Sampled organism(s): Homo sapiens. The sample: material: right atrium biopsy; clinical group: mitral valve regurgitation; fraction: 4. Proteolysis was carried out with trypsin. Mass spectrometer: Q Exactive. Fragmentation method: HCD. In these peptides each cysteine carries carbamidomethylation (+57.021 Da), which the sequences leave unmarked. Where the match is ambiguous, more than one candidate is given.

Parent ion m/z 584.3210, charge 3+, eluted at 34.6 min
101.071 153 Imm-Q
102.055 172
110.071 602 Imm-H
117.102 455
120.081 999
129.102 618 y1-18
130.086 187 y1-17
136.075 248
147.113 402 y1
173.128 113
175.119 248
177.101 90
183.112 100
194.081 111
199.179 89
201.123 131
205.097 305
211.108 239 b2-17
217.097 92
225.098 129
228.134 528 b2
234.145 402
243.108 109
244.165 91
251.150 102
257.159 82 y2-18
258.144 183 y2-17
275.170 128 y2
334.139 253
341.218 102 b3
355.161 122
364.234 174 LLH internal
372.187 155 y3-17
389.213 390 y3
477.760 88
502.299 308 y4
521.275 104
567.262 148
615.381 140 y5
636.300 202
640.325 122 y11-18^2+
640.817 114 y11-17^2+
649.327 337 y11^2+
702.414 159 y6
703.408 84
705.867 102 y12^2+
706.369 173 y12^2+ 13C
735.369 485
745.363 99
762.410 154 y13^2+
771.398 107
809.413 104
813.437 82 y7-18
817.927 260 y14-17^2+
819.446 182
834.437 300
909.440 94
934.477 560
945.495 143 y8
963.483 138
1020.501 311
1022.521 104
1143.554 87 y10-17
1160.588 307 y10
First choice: VQLLHSQNT(+27.99)SLINQK, 0.75 or VQLLHS(+27.99)QNTSLINQK, 0.10 or none of these, 0.15
Measured neutral mass: 1749.941 Da